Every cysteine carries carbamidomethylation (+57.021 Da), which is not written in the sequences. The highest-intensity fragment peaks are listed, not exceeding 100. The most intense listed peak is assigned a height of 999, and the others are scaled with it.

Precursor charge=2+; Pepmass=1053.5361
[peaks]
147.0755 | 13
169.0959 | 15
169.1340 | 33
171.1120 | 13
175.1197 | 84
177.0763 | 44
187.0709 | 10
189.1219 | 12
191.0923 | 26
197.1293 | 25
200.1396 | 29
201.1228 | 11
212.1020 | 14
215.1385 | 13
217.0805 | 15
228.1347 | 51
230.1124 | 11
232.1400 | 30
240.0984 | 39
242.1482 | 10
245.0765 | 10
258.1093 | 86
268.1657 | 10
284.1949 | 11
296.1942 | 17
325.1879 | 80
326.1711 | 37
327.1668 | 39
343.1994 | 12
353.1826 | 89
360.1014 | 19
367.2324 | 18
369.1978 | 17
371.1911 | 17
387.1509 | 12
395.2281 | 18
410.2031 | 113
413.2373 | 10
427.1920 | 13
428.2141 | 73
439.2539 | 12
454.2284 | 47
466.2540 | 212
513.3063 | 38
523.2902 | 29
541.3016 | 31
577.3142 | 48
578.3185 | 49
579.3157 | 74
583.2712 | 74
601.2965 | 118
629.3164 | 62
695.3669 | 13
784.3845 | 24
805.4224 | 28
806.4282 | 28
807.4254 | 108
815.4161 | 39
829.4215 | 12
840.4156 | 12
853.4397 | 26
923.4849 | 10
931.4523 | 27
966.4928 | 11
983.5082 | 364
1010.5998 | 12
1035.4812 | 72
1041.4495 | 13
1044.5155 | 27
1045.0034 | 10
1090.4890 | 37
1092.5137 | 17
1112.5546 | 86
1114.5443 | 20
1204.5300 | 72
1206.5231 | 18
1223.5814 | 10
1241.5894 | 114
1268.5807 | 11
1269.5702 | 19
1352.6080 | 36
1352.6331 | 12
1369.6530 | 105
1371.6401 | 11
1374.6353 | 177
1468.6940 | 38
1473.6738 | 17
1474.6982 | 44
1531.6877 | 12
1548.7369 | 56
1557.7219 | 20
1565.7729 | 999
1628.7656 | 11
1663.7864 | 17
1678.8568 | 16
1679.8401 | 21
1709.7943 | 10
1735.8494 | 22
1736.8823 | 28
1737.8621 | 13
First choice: EQLGLPVQEEPGSLYPHGR (confidence 0.99)
Modifications: none; Calculated monoisotopic mass: 2105.0542 Da; Source protein: L-noviosyl transferase (novM2, A0ABY3YWG7); Location: 165-183; Precursor neutral mass: 2105.058 Da
Peaks accounted for:
y14	1565.7729
y9	983.5082
y4	466.2540
y11	1241.5894
b4-18	410.2031
y12	1369.6530
b3-18	353.1826
y10	1112.5546
b2	258.1093
y1	175.1197
int PVQ	325.1879
int PVQEE	583.2712
b4	428.2141
y5	629.3164
y14-17	1548.7369
int VQ	228.1347
int PVQE	454.2284
b2-18	240.0984
a5	513.3063
y13	1468.6940
int PV-28	169.1340
b5	541.3016
y2	232.1400
b5-18	523.2902
int VQ-28	200.1396
p-18^2+	1044.5155
int PV	197.1293
y16	1735.8494
int GLPV	367.2324
y3	369.1978
b3	371.1911
y15	1678.8568
int LG	171.1120
b16	1737.8621
a3	343.1994
int QEE	387.1509
y12-17	1352.6331
y7	829.4215
int SL	201.1228
int LGL	284.1949
b18^2+	966.4928
a2	230.1124
y11-18	1223.5814
int GLP	268.1657
int QL	242.1482
p-17^2+	1045.0034

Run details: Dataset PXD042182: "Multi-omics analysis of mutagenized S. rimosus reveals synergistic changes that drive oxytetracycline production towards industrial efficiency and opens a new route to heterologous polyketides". The sample was obtained from Streptomyces rimosus subsp. rimosus. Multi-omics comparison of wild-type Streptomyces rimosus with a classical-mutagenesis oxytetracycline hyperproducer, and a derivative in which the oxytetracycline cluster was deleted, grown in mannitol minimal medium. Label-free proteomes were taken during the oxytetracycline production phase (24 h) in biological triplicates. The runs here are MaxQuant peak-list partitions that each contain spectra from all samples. Conditions of this sample: material: cells. The sample was digested using trypsin. Measurements were performed with Q Exactive HF as the instrument. Fragment peaks have been charge-reduced to 1+ wherever their charge could be determined.